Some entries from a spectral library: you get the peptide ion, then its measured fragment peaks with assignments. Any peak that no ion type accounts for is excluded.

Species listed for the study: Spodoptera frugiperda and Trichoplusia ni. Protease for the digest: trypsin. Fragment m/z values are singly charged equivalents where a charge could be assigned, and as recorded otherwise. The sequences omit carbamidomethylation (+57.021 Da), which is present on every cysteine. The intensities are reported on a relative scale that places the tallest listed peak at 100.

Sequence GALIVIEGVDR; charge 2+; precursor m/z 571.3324
129.066 (5) "b2"
158.092 (3) "y1-NH3"
175.119 (40) "y1"
185.165 (12) "IV-CO internal"
199.180 (14) "LI-CO internal"
213.160 (10) "IV internal"
214.154 (4) "a3"
215.139 (5) "IE-CO internal"
227.175 (7) "LI internal"
242.150 (79) "b3"
243.133 (4) "IE internal"
273.119 (8) "y2-NH3"
290.146 (4) "y2"
300.156 (3) "IEG internal"
327.239 (13) "a4"
355.234 (16) "b4"
399.224 (3) "VIEG internal"
426.308 (4) "a5"
429.210 (4) "y4-NH3"
446.236 (42) "y4"
454.303 (5) "b5"
557.268 (4) "y5-H2O"
558.250 (4) "y5-NH3"
575.278 (25) "y5"
688.362 (68) "y6"
787.430 (100) "y7"
900.514 (28) "y8"
Conf.: 99%